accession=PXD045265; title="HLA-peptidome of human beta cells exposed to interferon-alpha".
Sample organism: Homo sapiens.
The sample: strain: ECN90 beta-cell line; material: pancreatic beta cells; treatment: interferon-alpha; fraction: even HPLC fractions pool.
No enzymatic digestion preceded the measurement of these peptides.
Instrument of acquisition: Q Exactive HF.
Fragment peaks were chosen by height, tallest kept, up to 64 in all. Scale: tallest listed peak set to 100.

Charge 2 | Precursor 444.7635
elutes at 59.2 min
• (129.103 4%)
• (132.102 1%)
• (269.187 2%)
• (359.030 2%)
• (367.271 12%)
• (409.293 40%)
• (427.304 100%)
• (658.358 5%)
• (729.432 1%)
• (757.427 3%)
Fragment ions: 132.102 -> y1 +I | 658.358 -> b6 | 757.427 -> b7 +V | 729.432 -> a7
Candidate: KEFGPVVI
Estimated confidence: 90%
Modifications: none
Molecular formula: C43H69N9O11
Theoretical neutral mass: 887.5117 Da
Error: +0.9 ppm
Explained intensity: 6%
Backbone bonds with an ion: 2 of 7
Source protein: Cytoplasmic dynein 1 heavy chain 1 (DYNC1H1, Q14204)
Taxon: Homo sapiens
Observed mass: 887.512 Da